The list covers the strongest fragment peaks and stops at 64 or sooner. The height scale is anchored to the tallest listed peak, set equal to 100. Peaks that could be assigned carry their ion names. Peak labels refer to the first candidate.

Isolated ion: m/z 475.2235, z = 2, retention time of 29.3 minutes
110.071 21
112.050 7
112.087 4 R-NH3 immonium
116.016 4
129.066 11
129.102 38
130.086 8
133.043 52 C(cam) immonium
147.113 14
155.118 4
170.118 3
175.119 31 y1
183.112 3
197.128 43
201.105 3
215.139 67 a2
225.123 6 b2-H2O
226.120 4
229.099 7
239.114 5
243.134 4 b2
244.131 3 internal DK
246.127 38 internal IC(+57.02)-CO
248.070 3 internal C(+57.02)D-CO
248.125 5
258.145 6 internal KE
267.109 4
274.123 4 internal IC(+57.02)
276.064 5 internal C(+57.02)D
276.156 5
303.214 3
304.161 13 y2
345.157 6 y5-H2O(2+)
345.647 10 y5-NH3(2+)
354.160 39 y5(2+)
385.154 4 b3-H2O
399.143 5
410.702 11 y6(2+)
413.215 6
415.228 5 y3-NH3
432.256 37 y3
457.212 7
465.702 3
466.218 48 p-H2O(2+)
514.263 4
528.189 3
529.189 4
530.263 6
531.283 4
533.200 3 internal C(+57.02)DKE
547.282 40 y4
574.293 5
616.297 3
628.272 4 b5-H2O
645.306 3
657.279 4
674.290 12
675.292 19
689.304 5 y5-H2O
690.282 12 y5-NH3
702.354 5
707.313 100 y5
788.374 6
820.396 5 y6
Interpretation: EIC(+57.02)DKER [very high]
Elemental formula: C37H64N12O15S
Monoisotopic mass: 948.4335 Da
Precursor mass error: -1.1 ppm
Matched intensity: 66%
Backbone bonds with an ion: 6 of 6
Protein: Serine/threonine-protein kinase 10 (Stk10, O55098)
Organism: Mus musculus

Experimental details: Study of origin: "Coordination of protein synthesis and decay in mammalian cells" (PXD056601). The biological source of the sample is Mus musculus. Protease: trypsin. Which instrument and fragmentation? Orbitrap Exploris 480 and HCD.